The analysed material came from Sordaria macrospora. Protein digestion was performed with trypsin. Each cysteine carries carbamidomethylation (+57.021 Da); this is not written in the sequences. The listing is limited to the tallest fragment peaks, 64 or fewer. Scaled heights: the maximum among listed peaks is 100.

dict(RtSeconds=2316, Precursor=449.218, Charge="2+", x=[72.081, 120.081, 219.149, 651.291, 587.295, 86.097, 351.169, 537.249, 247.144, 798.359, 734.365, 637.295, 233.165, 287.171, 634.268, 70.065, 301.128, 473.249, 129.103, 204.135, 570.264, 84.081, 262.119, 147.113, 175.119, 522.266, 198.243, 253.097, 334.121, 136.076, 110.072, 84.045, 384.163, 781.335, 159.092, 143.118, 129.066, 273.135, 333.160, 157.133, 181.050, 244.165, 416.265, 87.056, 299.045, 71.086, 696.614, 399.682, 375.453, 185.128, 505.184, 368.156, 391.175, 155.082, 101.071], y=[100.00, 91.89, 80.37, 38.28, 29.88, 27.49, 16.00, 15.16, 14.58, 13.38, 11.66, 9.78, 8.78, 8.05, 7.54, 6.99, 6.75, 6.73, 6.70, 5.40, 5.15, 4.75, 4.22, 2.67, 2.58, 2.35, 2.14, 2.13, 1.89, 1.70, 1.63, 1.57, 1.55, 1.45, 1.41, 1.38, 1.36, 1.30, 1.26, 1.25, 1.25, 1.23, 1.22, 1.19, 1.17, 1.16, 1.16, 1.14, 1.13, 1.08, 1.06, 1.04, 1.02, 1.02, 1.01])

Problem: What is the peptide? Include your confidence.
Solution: VFNWM[Oxidation]GK
Confidence: high

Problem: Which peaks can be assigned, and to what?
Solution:
72.081: imm. V
120.081: imm. F
219.149: a2
651.291: y5
587.295: y5-CH4SO
351.169: y3
537.249: y4
247.144: b2
798.359: y6
734.365: y6-CH4SO
287.171: y3-CH4SO
634.268: y5-NH3
301.128: internal NW
473.249: y4-CH4SO
129.103: y1-H2O
204.135: y2
84.081: imm. K-NH3
262.119: internal FN
147.113: y1
334.121: internal WM[Oxidation]
781.335: y6-NH3
159.092: imm. W
273.135: internal NW-CO
333.160: y3-H2O
87.056: imm. N
399.682: y6^2
505.184: internal NWM[Oxidation]G

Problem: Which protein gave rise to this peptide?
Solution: Glutaminase GtaA (SMACR_06286, A0A8S8ZZ04), residues 79 to 85.

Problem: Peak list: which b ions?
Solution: b2.

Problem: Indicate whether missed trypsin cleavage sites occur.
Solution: Missed cleavages: none.

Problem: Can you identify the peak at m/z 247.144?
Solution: m/z: 247.144 | Ion: b2 | Description: the first 2 residues (VF), charge 1+